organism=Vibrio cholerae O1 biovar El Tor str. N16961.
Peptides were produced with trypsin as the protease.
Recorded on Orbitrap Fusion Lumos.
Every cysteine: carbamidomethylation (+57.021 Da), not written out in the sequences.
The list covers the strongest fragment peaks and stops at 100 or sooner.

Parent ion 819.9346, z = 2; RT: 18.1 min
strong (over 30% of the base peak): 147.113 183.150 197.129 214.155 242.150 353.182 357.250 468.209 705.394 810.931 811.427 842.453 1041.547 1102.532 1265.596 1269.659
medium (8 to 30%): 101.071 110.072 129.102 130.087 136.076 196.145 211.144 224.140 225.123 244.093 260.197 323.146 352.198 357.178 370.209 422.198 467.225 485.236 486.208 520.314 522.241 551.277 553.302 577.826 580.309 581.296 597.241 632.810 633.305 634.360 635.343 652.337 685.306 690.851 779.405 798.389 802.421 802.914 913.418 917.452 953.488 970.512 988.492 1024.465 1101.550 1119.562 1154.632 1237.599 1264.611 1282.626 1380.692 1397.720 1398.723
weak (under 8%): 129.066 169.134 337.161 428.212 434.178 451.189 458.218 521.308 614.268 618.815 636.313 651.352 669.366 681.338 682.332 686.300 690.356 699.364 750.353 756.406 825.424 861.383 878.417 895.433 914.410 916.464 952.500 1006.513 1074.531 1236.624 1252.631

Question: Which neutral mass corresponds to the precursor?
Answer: Subtract 1.00728 from the m/z and multiply the result by 2: 1637.855 Da.

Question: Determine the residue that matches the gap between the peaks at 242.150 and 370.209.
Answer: Delta = 128.059; match: glutamine (Q) (residue mass 128.059).

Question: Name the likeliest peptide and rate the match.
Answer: QLQDLAQHANYPIK (very high)

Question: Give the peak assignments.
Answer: 147.113 = y1, 260.197 = y2, 357.250 = y3, 520.314 = y4, 634.360 = y5, 705.394 = y6, 842.453 = y7, 970.512 = y8, 1041.547 = y9, 1154.632 = y10, 577.826 = y10++, 1269.659 = y11, 1397.720 = y12, 699.364 = y12++, 242.150 = b2, 370.209 = b3, 485.236 = b4, 1119.562 = b10, 1282.626 = b11, 129.102 = y1-H2O, 130.087 = y1-NH3, 825.424 = y7-NH3, 953.488 = y8-NH3, 1252.631 = y11-NH3, 1380.692 = y12-NH3, 690.356 = y12-H2O++, 690.851 = y12-NH3++, 224.140 = b2-H2O, 225.123 = b2-NH3, 352.198 = b3-H2O, 353.182 = b3-NH3, 467.225 = b4-H2O, 468.209 = b4-NH3, 580.309 = b5-H2O, 581.296 = b5-NH3, 651.352 = b6-H2O, 652.337 = b6-NH3, 779.405 = b7-H2O, 916.464 = b8-H2O, 917.452 = b8-NH3, 988.492 = b9-NH3, 1101.550 = b10-H2O, 1102.532 = b10-NH3, 551.277 = b10-H2O++, 1264.611 = b11-H2O, 1265.596 = b11-NH3, 632.810 = b11-H2O++, 633.305 = b11-NH3++, 681.338 = b12-H2O++, 101.071 = a1, 214.155 = a2, 810.931 = p-H2O++, 811.427 = p-NH3++, 183.150 = int(PI-CO), 211.144 = int(PI), 244.093 = int(QD), 323.146 = int(HAN), 337.161 = int(AQH), 357.178 = int(LQD), 428.212 = int(QDLA), 486.208 = int(HANY), 110.072 = immonium H, 136.076 = immonium Y, 1398.723 = y12 13C